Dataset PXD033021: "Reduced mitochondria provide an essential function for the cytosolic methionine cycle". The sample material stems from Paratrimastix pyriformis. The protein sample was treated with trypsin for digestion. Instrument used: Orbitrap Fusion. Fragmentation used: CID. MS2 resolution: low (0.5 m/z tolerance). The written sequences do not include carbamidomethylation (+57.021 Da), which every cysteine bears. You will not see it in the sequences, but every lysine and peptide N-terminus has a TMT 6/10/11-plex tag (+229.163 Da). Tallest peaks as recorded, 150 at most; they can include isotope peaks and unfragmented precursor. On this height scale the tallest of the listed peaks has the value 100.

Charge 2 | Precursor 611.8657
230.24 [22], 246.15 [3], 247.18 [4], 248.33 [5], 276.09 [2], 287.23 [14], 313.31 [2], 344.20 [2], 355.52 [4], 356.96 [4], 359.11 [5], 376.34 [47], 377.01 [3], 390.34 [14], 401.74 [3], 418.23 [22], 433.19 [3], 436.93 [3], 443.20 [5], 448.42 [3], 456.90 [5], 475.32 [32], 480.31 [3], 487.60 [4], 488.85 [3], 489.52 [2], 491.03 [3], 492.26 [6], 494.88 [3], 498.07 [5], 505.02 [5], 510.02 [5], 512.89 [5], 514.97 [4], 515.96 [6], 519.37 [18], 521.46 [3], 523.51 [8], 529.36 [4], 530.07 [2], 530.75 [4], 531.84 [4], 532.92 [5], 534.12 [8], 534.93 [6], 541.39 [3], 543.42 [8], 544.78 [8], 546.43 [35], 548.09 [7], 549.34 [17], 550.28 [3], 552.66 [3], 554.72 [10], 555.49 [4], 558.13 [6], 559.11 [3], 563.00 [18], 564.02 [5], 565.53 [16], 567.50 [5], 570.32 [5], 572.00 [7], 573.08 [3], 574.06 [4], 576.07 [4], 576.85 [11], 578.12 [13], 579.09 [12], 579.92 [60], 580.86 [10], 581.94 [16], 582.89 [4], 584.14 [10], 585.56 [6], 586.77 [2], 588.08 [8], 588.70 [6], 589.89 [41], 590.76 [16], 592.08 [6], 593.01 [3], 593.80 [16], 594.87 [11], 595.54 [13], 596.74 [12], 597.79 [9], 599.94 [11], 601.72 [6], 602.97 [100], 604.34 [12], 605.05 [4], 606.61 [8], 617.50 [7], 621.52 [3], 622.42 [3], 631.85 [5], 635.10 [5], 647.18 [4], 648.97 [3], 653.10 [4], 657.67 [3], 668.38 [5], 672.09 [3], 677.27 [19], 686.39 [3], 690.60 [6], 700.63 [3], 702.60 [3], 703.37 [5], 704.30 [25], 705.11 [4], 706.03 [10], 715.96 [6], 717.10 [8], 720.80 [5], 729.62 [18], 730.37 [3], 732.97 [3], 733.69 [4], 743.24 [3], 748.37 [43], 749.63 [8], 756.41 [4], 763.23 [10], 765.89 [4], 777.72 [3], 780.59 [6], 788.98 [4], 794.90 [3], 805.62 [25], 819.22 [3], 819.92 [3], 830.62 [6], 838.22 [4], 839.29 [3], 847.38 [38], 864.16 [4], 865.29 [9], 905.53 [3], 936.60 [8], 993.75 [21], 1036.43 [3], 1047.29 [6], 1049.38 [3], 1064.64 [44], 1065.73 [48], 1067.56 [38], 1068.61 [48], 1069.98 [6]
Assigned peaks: 376.34 = y1 +K, 475.32 = y2 +V, 546.43 = y3 +A, 617.50 = y4 +A, 704.30 = y5 +S, 805.62 = y6 +T, 936.60 = y7 +M, 287.23 = b1 +G, 418.23 = b2 +M, 519.37 = b3 +T, 677.27 = b5 +SA, 748.37 = b6 +A, 847.38 = b7 +V, 390.34 = a2, 602.97 = precursor-18(2+), 705.11 = y5 13C
Peptide candidates:
#1 GMTSAAVK - very high
Chemical formula: C47[13C]8H97N11[15N]2O15S; Calculated mass: 1221.7157 Da; Explained intensity: 30%; Bond coverage: 7 of 7; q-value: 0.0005; Protein match: Lysosomal dipeptide transporter MFSD1 (PAPYR_1463, A0ABQ8UUQ5); Position in protein: 289-296; Species: Paratrimastix pyriformis; Observed mass: 1221.717 Da